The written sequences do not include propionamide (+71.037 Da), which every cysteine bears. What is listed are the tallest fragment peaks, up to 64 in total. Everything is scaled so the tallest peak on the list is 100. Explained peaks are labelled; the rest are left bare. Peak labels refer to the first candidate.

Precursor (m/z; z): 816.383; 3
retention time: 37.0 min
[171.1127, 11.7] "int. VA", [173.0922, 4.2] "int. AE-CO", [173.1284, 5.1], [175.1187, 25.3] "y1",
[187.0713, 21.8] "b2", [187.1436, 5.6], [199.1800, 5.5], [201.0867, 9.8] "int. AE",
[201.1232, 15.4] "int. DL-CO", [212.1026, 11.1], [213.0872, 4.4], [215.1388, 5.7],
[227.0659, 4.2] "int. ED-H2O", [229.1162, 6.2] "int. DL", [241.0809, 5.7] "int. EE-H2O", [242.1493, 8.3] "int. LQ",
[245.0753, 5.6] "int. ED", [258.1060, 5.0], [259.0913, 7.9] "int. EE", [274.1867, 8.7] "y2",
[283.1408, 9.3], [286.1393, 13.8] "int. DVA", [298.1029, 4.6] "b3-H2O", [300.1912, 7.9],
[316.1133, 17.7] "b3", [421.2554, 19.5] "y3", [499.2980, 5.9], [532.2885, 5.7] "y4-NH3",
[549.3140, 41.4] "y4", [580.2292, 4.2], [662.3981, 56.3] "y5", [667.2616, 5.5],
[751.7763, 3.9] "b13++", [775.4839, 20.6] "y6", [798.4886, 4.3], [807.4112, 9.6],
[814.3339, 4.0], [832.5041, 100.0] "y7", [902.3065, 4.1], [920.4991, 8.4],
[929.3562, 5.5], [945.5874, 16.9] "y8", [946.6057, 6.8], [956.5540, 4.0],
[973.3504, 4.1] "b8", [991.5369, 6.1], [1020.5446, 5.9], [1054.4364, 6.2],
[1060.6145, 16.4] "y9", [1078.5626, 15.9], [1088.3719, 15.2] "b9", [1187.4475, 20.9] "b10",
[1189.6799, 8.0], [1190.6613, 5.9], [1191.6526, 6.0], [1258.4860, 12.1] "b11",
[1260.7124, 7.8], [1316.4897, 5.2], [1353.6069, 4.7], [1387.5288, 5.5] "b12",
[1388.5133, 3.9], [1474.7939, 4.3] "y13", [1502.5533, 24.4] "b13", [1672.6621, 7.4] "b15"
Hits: {"GEEEEFDHDVAEDLGLLQFVR": "99%"}
PTMs: none
Molecular formula: C107H159N27O39
Bonds covered: 15 of 20
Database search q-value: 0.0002
From protein: Polyunsaturated fatty acid lipoxygenase ALOX12 (ALOX12, P18054)
Protein's organism: Homo sapiens
Observed mass: 2446.127 Da
Residues whose order the peaks leave open: G1-E2, E4-H8

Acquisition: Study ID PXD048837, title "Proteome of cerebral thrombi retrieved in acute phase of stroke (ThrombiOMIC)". In terms of species, the sample is from Homo sapiens. Experimental condition: material: cerebral thrombus; clinical group: acute ischemic stroke with large vessel occlusion; treatment: mechanical thrombectomy; extract: gel portion 130-40 kDa, in-gel tryptic digest. Protein cleavage by trypsin. Acquisition: HCD on Q Exactive.